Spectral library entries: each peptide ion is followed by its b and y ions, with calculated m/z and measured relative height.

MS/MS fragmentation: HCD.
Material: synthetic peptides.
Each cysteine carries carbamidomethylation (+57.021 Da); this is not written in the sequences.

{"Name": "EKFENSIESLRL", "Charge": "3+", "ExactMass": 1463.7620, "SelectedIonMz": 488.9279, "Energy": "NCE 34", "mz_array": [617.362, 488.319, 288.203, 735.331, 401.287, 730.446, 405.213, 132.102, 258.145, 534.256, 648.299, 817.478], "intensity_array": [999, 480, 80, 70, 60, 60, 30, 20, 20, 20, 20, 10], "ann": ["y5", "y4", "y2", "b6", "y3", "y6", "b3", "y1", "b2", "b4", "b5", "y7"]}

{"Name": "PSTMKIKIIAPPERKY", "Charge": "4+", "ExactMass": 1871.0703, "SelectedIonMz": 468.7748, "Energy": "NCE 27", "mz_array": [395.216, 692.373, 592.346, 542.333, 789.425, 563.336, 430.735, 185.092, 393.731, 394.242, 543.819, 595.320, 182.081, 233.642, 450.273, 487.277, 545.275, 607.866, 860.462, 346.690, 405.580, 443.275, 506.815, 564.339, 658.359], "intensity_array": [999, 666, 619, 523, 333, 238, 190, 143, 143, 143, 143, 143, 95, 95, 95, 95, 95, 95, 95, 48, 48, 48, 48, 48, 48], "ann": ["y6++", "y5", "y15+++", "b10++", "y6", "y14+++", "y7++", "b2", "b7++", "b11+++", "y9++", "y4", "y1", "y3++", "b8++", "y8++", "b5", "y10++", "y7", "y5++", "y10+++", "y11+++", "b9++", "b15+++", "b6"]}

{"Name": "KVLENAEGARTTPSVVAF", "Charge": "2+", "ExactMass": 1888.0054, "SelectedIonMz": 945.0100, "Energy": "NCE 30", "mz_array": [826.952, 777.418, 862.471, 727.884, 1270.675, 237.123, 341.255, 166.086, 1105.600, 1419.723, 619.345, 1305.680, 228.171, 1234.643, 470.297, 1548.765, 635.841, 1661.849], "intensity_array": [999, 870, 518, 314, 296, 185, 185, 166, 166, 166, 148, 148, 111, 111, 92, 92, 74, 74], "ann": ["b16++", "b15++", "b17++", "b14++", "b12", "y2", "b3", "y1", "y11", "y14", "y6", "y13", "b2", "y12", "b4", "y15", "b12++", "y16"]}

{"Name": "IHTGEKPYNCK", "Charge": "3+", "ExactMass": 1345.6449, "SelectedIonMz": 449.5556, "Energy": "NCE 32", "mz_array": [681.302, 548.758, 251.150, 341.155, 584.250, 421.186, 617.288, 147.113, 307.143, 498.234, 405.202, 809.397, 352.198, 538.262, 995.461, 409.219, 600.777, 463.740, 666.357, 938.440, 1096.509], "intensity_array": [999, 769, 749, 629, 300, 230, 200, 170, 170, 170, 100, 90, 80, 80, 60, 30, 30, 20, 20, 20, 20], "ann": ["y5", "y9++", "b2", "y5++", "y4", "y3", "y10++", "y1", "y2", "y8++", "y6++", "y6", "b3", "b5", "y8", "b4", "b10++", "b8++", "b6", "y7", "y9"]}

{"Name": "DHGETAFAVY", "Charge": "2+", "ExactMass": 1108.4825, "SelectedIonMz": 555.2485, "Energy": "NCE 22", "mz_array": [829.348, 182.081, 415.177, 928.416, 281.150, 464.712, 758.310, 379.659, 611.242, 352.187, 499.255], "intensity_array": [999, 659, 659, 480, 260, 240, 180, 90, 60, 30, 10], "ann": ["b8", "y1", "b8++", "b9", "y2", "b9++", "b7", "b7++", "b6", "y3", "y4"]}